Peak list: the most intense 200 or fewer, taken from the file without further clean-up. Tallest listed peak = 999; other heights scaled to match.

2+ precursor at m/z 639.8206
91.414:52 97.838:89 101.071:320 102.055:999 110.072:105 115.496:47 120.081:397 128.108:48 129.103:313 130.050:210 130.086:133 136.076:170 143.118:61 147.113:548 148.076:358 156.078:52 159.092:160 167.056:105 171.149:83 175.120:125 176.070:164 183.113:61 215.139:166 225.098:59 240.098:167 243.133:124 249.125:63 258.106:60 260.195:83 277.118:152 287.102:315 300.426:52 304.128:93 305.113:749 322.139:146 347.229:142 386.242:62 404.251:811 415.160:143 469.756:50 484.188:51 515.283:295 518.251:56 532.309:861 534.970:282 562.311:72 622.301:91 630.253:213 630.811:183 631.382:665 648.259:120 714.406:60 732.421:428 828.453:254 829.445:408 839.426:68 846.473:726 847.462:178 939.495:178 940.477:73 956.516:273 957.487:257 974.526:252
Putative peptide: [Formyl]-FEQNTVQGSIK (confidence 85%); else none of these (confidence 15%)
Chemical formula: C55H87N15O20; Explained intensity: 74%; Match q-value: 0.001; Protein's organism: Flavobacterium johnsoniae
Interpreted peaks:
- y1, 147.113
- y2, 260.195
- y3, 347.229
- y4, 404.251
- y5, 532.309
- y6, 631.382
- y7, 732.421
- y8, 846.473
- y9, 974.526
- b1, 176.070
- b2, 305.113
- b5, 648.259
- y1-H2O, 129.103
- y1-NH3, 130.086
- y4-H2O, 386.242
- y5-NH3, 515.283
- y8-H2O, 828.453
- y8-NH3, 829.445
- y9-H2O, 956.516
- b2-H2O, 287.102
- b3-H2O, 415.160
- b5-H2O, 630.253
- a1, 148.076
- a2, 277.118
- precursor-H2O²⁺, 630.811
- imm. Q, 101.071
- imm. E, 102.055
- imm. F, 120.081

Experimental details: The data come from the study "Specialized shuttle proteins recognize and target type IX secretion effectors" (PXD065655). The biological source of the sample is Flavobacterium johnsoniae. Sample details: strain: CJ1827 (streptomycin-resistant derivative of ATCC 17061); material: cell lysate; medium: Casitone Yeast Extract (CYE); extract: anti-GFP co-immunoprecipitation after DSSO cross-linking. The peptides come from proteins digested with trypsin. The mass spectrometer was Q Exactive Plus. The software merged each recognised isotope cluster into one peak at charge 1.